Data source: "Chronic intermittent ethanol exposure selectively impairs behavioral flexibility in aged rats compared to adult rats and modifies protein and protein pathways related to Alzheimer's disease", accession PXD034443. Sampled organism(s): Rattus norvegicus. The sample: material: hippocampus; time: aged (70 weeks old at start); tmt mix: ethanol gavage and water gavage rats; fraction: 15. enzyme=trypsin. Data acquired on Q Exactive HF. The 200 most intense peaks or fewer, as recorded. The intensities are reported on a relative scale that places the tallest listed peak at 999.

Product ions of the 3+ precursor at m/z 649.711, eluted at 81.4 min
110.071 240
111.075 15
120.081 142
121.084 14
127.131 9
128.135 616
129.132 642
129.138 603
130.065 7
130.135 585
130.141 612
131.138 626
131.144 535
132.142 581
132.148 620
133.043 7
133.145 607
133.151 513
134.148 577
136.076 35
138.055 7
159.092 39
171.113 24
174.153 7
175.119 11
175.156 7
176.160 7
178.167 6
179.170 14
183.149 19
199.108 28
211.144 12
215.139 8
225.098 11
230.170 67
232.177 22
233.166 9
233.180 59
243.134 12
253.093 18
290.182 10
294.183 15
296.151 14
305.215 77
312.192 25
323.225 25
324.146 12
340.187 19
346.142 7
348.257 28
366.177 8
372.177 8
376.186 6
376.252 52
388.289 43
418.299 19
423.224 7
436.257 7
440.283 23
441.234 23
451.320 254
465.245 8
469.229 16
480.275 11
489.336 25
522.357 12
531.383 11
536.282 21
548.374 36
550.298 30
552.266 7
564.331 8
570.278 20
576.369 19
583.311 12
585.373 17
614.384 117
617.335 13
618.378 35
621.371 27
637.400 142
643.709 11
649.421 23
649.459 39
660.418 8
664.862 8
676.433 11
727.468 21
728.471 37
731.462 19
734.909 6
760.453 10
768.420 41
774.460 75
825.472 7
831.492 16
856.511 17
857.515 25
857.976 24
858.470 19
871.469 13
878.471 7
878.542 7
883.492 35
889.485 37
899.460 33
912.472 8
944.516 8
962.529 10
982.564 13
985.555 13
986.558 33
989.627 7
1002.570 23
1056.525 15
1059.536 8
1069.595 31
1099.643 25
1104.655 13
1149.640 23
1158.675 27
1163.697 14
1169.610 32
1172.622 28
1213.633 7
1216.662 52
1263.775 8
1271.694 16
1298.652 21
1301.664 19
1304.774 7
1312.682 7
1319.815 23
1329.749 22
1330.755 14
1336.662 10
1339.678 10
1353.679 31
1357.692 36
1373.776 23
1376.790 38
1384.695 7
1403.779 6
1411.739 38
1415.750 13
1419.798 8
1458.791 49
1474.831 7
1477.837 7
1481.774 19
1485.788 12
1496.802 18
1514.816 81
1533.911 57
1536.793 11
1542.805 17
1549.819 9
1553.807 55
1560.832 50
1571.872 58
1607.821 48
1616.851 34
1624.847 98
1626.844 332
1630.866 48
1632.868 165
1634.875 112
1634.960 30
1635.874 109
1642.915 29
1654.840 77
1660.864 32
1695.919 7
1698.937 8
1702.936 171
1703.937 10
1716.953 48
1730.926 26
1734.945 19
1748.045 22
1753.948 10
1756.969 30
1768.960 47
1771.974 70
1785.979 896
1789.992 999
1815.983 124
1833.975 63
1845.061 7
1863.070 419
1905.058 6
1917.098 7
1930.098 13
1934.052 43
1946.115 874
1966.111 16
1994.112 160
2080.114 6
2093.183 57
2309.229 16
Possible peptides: unidentified
Measured neutral mass: 1946.111 Da